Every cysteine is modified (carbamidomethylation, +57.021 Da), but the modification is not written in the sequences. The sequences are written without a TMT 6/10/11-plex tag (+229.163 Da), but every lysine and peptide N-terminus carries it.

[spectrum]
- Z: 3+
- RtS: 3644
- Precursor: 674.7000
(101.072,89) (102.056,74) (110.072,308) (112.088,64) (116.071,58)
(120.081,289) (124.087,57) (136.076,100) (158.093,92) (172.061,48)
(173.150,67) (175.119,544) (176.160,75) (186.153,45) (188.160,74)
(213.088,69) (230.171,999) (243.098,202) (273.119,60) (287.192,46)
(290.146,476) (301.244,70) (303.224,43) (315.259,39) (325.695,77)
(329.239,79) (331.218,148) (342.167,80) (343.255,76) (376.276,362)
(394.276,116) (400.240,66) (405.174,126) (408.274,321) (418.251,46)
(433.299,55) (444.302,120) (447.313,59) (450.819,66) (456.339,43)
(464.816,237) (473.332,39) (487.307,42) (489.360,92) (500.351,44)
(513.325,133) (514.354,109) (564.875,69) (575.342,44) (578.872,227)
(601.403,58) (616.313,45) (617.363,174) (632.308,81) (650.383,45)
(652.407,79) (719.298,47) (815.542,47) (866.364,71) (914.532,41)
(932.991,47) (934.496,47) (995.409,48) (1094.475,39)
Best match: VKELVEFAQDDDR
Estimated confidence: strong
Runners-up: none
Precursor error: -2.6 ppm
Explained intensity: 54%
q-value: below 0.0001
Protein's organism: Mus musculus
Order not shown by the fragments: K2-E3, A8-D10
Marked peaks: 101.072 is Imm-Q; 102.056 is Imm-E; 112.088 is Imm-R-NH3; 120.081 is Imm-F; 158.093 is y1-NH3; 175.119 is y1; 230.171 is cleaved tag; 273.119 is y2-NH3; 290.146 is y2; 301.244 is a1; 329.239 is b1; 405.174 is y3; 408.274 is b3^2; 464.816 is b4^2; 514.354 is b5^2; 578.872 is b6^2; 652.407 is b7^2; 719.298 is y6; 815.542 is b3; 866.364 is y7; 995.409 is y8; 1094.475 is y9

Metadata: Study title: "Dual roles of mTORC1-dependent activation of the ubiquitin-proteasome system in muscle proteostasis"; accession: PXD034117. Organism: Mus musculus. Sample conditions: material: skeletal muscle. Cleaved with trypsin. The data come from Q Exactive HF.